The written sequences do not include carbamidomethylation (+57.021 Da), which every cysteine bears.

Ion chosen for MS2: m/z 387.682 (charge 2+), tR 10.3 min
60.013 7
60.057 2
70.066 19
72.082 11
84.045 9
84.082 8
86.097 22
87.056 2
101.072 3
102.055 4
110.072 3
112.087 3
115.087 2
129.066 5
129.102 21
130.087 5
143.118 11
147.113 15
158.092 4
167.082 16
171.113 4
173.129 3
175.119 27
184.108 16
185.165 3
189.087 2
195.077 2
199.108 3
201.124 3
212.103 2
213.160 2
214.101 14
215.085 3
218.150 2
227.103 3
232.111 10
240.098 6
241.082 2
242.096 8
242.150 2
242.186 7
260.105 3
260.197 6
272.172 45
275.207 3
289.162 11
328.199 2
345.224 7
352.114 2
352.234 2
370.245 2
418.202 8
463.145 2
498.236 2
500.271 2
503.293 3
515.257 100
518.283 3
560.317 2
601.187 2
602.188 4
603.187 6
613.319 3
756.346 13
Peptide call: QMPEGGR
P(correct): 0.95
Monoisotopic mass: 773.3490 Da | Intensity explained: 40% | Bond coverage: 4 of 6 | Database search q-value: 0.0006 | Precursor neutral mass: 773.349 Da | Residues the ladder does not order: Q1-M2
Fragment ions: 70.066 (Imm-P), 84.045 (Imm-E-H2O), 101.072 (a1), 102.055 (Imm-E), 112.087 (Imm-R-NH3), 158.092 (y1-NH3), 175.119 (y1), 232.111 (a2), 242.096 (b2-H2O), 260.105 (b2), 289.162 (y3), 418.202 (y4), 515.257 (y5)

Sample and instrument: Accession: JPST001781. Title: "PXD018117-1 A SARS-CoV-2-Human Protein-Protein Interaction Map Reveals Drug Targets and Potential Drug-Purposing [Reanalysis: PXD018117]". Tagged SARS-CoV-2 proteins expressed in human cells, affinity purified with interacting host proteins, digested and analysed by LC-MS/MS on a Q Exactive Plus; results processed with MaxQuant. Protease for the digest: trypsin. The spectra were recorded on Q Exactive Plus.